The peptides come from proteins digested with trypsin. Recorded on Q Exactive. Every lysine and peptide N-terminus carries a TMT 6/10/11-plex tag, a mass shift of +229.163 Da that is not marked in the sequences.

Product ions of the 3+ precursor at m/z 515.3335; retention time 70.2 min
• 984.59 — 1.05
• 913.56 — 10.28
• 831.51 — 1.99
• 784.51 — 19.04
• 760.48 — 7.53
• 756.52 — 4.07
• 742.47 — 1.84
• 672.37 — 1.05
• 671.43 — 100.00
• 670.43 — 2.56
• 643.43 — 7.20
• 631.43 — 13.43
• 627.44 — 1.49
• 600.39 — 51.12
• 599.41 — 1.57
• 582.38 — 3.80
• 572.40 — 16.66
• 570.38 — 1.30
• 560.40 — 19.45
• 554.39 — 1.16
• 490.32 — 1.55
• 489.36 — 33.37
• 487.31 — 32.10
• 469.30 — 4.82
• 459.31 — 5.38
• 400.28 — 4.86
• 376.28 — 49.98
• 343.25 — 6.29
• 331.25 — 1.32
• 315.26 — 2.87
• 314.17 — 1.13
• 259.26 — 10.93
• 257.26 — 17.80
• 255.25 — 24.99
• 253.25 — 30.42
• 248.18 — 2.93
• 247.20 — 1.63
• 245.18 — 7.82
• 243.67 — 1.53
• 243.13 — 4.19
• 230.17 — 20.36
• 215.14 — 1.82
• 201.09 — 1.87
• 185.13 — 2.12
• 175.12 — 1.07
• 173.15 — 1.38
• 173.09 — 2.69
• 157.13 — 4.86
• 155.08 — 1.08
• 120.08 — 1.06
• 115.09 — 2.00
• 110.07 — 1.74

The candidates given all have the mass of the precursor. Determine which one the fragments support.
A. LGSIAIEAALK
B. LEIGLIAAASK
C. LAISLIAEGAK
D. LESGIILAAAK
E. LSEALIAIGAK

Result: A, LGSIAIEAALK.

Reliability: confident
Ion assignments:
mz,ion
671.43,b5
600.39,b4
376.28,y1
489.36,y2
487.31,b3
230.17,cleaved tag
560.40,y3
784.51,b6
572.40,a4
631.43,y4
913.56,b7
245.18,y2^2
760.48,y5
643.43,a5
343.25,b1
459.31,a3
400.28,b2
157.13,internal-IA-CO
469.30,b3-H2O
243.13,internal-IE
756.52,a6
582.38,b4-H2O
315.26,a1
173.09,internal-EA-CO
185.13,internal-IA
201.09,internal-EA
742.47,y5-H2O
215.14,internal-IE-CO
314.17,internal-AIE
984.59,b8